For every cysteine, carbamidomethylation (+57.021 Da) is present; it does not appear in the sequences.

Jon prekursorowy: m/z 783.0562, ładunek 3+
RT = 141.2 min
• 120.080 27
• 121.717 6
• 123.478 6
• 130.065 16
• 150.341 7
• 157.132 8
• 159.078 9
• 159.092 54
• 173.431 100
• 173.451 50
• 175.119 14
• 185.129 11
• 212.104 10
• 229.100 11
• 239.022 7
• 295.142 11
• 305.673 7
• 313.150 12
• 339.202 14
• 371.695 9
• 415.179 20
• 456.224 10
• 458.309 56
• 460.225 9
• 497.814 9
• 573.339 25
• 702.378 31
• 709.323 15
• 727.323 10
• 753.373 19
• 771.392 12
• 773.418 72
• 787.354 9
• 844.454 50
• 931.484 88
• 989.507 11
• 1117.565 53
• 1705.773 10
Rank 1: IATAPMWPNTFWSAAEDGLIR
Match probability: 99%
Competing matches: none
Mods: none; Monoisotopic mass: 2346.1467 Da; Intensity explained: 69%; Bonds covered: 10 of 20; From protein: WD and tetratricopeptide repeats protein 1 (Wdtc1, Q80ZK9); Position in protein: 140-160; Taxon: Mus musculus; Observed mass: 2346.147 Da; Order not shown by the fragments: I1-A2, T3-W7, P8-F11, G18-I20
Ion assignments:
• 120.080 27 imm F
• 121.717 6 n/a
• 123.478 6 n/a
• 130.065 16 n/a
• 150.341 7 n/a
• 157.132 8 a2+
• 159.078 9 int(SA)
• 159.092 54 imm W
• 173.431 100 n/a
• 173.451 50 n/a
• 175.119 14 y1+
• 185.129 11 b2+
• 212.104 10 int(PN)
• 229.100 11 int(PM)
• 239.022 7 n/a
• 295.142 11 int(PNT-H2O)
• 305.673 7 n/a
• 313.150 12 int(PNT)
• 339.202 14 b4-H2O+
• 371.695 9 n/a
• 415.179 20 int(PMW)
• 456.224 10 n/a
• 458.309 56 y4+
• 460.225 9 n/a
• 497.814 9 n/a
• 573.339 25 y5+
• 702.378 31 y6+
• 709.323 15 n/a
• 727.323 10 int(PMWPNT)
• 753.373 19 b7-H2O+
• 771.392 12 b7+
• 773.418 72 y7+
• 787.354 9 n/a
• 844.454 50 y8+
• 931.484 88 y9+
• 989.507 11 n/a
• 1117.565 53 y10+
• 1705.773 10 n/a

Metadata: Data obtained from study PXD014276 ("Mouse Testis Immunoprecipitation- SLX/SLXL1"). Material from Mus musculus was analysed. Immunoprecipitation of SLX/SLXL1 from mouse testis lysate followed by mass spectrometry. Testes from wild type, Slx knockout, Slxl1 knockout and double knockout males were compared to identify interacting proteins. Sample details: material: testis lysate; treatment: SLX/SLXL1 antibody immunoprecipitation. The proteins were cleaved with trypsin. Fragmented using HCD.